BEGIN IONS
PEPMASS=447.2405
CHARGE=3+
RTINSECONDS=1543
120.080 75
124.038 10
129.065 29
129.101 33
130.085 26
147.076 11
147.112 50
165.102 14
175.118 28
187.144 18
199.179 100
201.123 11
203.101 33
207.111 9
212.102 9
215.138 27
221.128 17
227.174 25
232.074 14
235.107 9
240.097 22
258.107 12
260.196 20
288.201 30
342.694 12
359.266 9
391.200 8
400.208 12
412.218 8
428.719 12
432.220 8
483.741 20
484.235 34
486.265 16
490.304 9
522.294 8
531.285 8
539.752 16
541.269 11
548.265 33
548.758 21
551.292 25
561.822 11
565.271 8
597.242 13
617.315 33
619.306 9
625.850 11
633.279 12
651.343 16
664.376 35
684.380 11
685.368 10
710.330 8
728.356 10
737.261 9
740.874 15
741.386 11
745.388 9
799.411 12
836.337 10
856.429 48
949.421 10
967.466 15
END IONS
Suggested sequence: IIEQGN(deam)GHMVLK (prob. 0.98)
Calculated monoisotopic mass: 1338.6966 Da | Matched intensity: 39% | Bonds covered: 8 of 11 | Protein's organism: Caenorhabditis elegans | Observed mass: 1338.700 Da
Explained peaks:
y1-H2O 129.10
y1-NH3 130.09
y1 147.11
a2 199.18
b2 227.17
y2 260.20
y6 2+ 342.69
y3 359.27
y7 2+ 400.21
y8 2+ 428.72
y9-NH3 2+ 484.24
y4 490.30
y10-H2O 2+ 548.27
y10-NH3 2+ 548.76
y6 684.38
y7 799.41
y8 856.43
y9-NH3 967.47

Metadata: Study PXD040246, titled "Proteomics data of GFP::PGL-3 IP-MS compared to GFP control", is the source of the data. Biological source: Caenorhabditis elegans. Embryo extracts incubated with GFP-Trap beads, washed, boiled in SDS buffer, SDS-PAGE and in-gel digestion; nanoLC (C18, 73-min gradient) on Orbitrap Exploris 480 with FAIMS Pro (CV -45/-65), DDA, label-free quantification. Experimental condition: material: embryos; treatment: heat stress (26 °C); extract: GFP-Trap immunoprecipitation. Proteins were digested with trypsin. Run on Orbitrap Exploris 480, fragmented with HCD.